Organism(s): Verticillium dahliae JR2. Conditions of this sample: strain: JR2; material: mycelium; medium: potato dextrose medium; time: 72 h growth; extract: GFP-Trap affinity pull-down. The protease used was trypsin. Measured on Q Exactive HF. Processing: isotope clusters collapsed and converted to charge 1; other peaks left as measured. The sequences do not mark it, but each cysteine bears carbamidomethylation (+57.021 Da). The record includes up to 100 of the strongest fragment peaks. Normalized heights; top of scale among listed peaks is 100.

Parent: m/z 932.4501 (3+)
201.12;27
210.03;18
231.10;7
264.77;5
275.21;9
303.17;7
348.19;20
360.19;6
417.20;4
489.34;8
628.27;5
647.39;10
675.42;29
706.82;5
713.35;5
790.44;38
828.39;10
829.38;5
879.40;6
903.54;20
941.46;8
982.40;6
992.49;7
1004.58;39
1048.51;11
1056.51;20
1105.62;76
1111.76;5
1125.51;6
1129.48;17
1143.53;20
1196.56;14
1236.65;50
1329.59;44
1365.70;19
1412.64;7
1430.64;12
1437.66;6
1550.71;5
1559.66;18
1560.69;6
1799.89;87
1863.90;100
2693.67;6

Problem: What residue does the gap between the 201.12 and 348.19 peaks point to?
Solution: Between the peaks lies a gap of 147.07, matching phenylalanine (F), for which the residue mass is 147.07.

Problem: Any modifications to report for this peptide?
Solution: None to report.

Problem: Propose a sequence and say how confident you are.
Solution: TVFVEHDLDSADTEMTTIDWTIKK
Confidence: 0.99

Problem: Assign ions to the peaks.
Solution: 1105.62 = y9 | 1236.65 = y10 | 1329.59 = b12 | 1004.58 = y8 | 790.44 = y6 | 675.42 = y5 | 201.12 = b2 | 1056.51 = b9 | 903.54 = y7 | 1143.53 = b10 | 348.19 = b3 | 1365.70 = y11 | 1559.66 = b14 | 1196.56 = b11-H2O | 1430.64 = b13 | 828.39 = b7 | 275.21 = y2 | 489.34 = y4 | 941.46 = b8 | 231.10 = int TE | 1412.64 = b13-H2O | 1125.51 = b10-H2O | 706.82 = b13-H2O(2+) | 713.35 = b6

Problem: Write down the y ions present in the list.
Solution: y2, y4, y5, y6, y7, y8, y9, y10 and y11.

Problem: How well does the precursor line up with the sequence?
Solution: The m/z should be 932.4530 in theory, so the error is -3.1 ppm.

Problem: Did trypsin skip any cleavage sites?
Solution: Missed after K23; count 1.